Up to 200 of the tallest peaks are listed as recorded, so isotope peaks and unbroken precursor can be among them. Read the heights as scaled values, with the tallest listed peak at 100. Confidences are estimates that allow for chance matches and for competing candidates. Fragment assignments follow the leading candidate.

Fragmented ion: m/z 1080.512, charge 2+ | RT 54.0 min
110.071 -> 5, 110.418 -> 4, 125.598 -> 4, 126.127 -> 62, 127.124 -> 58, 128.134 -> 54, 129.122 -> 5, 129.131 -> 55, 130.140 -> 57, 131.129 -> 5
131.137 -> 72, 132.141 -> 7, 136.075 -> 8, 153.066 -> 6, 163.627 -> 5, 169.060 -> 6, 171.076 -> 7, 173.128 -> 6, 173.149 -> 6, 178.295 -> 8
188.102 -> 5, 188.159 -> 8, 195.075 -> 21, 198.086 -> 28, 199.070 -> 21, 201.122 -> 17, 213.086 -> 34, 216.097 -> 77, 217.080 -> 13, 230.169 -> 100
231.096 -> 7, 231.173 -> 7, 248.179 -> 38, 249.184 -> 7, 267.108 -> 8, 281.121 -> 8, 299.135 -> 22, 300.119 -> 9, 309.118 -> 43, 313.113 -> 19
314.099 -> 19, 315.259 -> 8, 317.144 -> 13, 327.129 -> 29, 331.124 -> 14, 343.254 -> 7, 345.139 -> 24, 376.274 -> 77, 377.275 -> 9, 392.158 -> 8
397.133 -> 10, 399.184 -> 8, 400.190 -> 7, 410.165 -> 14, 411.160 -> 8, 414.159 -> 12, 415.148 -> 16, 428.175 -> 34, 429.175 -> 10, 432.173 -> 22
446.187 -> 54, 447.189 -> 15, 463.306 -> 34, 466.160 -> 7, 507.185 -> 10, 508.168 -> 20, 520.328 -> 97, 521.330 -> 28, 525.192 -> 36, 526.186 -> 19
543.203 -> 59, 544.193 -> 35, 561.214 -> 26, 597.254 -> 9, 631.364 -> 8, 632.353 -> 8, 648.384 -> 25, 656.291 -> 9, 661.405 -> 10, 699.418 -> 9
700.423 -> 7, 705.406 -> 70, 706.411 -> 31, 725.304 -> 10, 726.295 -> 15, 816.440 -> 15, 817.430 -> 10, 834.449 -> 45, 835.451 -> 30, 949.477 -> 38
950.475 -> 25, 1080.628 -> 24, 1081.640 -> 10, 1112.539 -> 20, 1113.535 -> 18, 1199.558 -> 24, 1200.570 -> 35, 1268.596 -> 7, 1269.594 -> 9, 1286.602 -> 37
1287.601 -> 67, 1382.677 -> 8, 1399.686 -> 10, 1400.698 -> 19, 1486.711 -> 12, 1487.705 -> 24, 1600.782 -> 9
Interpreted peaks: 376.27 -> y1 | 463.31 -> y2 | 520.33 -> y3 | 648.38 -> y4 | 705.41 -> y5 | 834.45 -> y6 | 949.48 -> y7 | 1112.54 -> y8 | 1286.60 -> y10 | 1399.69 -> y11 | 1486.71 -> y12 | 231.10 -> b2 | 345.14 -> b3 | 446.19 -> b4 | 561.21 -> b5 | 631.36 -> y4-NH3 | 816.44 -> y6-H2O | 817.43 -> y6-NH3 | 1268.60 -> y10-H2O | 213.09 -> b2-H2O | 327.13 -> b3-H2O | 428.18 -> b4-H2O | 543.20 -> b5-H2O | 656.29 -> b6-H2O | 317.14 -> a3 | 173.13 -> int. LS-CO | 188.10 -> int. TN-CO | 198.09 -> int. TN-H2O | 199.07 -> int. TD-H2O | 201.12 -> int. LS | 216.10 -> int. TN | 217.08 -> int. TD | 313.11 -> int. NTD-H2O | 331.12 -> int. NTD | 432.17 -> int. TNTD | 136.08 -> Y immonium | 230.17 -> intact tag | 126.13 -> reporter ion | 127.12 -> reporter ion | 128.13 -> reporter ion | 129.13 -> reporter ion | 130.14 -> reporter ion | 131.14 -> reporter ion | 132.14 -> reporter ion M+1 | 231.17 -> intact tag M+1 | 377.28 -> y1 M+1 | 429.18 -> b4-H2O M+1 | 447.19 -> b4 M+1 | 521.33 -> y3 M+1 | 706.41 -> y5 M+1 | 835.45 -> y6 M+1 | 950.48 -> y7 M+1 | 1113.54 -> y8 M+1 | 1269.59 -> y10-H2O M+1
Proposed peptide: [+42.0106]-STNTDLSLSSYDEGQGSK[+229.1629], 0.99
Mods: acetylation on the N-terminus and a TMT 6/10/11-plex tag on K18
Chemical formula: C86[13C]4H143N22[15N]O38
Calculated monoisotopic mass: 2159.0069 Da
Backbone bonds with an ion: 15 of 17
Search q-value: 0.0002
Protein match: HIG1 domain family member 1A, mitochondrial (Higd1a, Q9JLR9)
Taxon: Mus musculus
Order taken from the database: S1-T2

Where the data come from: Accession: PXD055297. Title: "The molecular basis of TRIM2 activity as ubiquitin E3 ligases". Species in the dataset: Homo sapiens and Mus musculus. Experimental condition: method: TMT isobaric labelling, high pH reversed-phase fractionation, nanoLC-MS/MS DDA; fraction: fraction 3. The protease here was trypsin. Fragmentation technique: HCD.